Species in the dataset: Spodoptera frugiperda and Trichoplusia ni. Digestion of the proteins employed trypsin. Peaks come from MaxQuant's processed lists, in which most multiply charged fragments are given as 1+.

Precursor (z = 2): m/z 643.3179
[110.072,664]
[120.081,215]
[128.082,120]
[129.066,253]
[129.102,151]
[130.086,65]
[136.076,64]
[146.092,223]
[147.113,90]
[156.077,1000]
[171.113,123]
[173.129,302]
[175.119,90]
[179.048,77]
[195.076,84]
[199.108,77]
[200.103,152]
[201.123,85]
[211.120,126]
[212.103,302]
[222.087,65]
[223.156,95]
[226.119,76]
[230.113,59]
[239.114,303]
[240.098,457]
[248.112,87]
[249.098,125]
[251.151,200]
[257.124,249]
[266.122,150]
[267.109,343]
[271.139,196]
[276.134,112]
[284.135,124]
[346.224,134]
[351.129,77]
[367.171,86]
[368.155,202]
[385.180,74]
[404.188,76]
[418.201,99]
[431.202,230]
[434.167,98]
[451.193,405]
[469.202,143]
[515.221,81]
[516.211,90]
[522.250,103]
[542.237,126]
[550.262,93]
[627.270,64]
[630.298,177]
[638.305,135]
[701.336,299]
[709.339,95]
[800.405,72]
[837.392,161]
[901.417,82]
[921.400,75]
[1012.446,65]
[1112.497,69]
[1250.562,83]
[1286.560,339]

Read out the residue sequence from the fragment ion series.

With m/z 643.3179 and charge 2+, the precursor has a neutral mass of 1284.621 Da.

y fragments, read from the C-terminus, starting with one water and one proton (19.018):
y1 156.077: +137.059 = H
y2 284.135: +128.058 = Q
y3 431.202: +147.067 = F
y5 630.298: +199.096 = tentatively A + Q, order unknown
y6 701.336: +71.038 = A
y7 800.405: +99.069 = V
Last y ion to MH+: 485.22 = unidentified residues

b ions in order from the N-terminus, measured from a proton (1.007):
b2 257.124: +256.117 = a gap consistent with Q + Q
b3 385.180: +128.056 = Q

b 385.180 plus y 800.405 differs from the neutral mass plus two protons by 101.05 = T

Putting the steps together: (256.117 Da)QTVA(199.096 Da)FQH. This is not a full sequence.

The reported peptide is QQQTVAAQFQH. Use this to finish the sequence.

QQ weighs 256.117, for the gap of 256.117.
AQ weighs 199.096, for the gap of 199.096.
The peptide's calculated mass is 1284.621 Da.

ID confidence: 99%
Fragment annotation: y1 = 156.077; y2 = 284.135; y3 = 431.202; y5 = 630.298; y6 = 701.336; y7 = 800.405; b2 = 257.124; b3 = 385.180; y2-H2O = 266.122; y2-NH3 = 267.109; y4-NH3 = 542.237; b2-H2O = 239.114; b2-NH3 = 240.098; b3-H2O = 367.171; b3-NH3 = 368.155; b4-NH3 = 469.202; internal-VA = 171.113; internal-TV-CO = 173.129; internal-AQ = 200.103; internal-TV = 201.123; internal-QT-H2O = 212.103; internal-QT = 230.113; internal-AAQ = 271.139; internal-QF = 276.134; imm(H) = 110.072; imm(F) = 120.081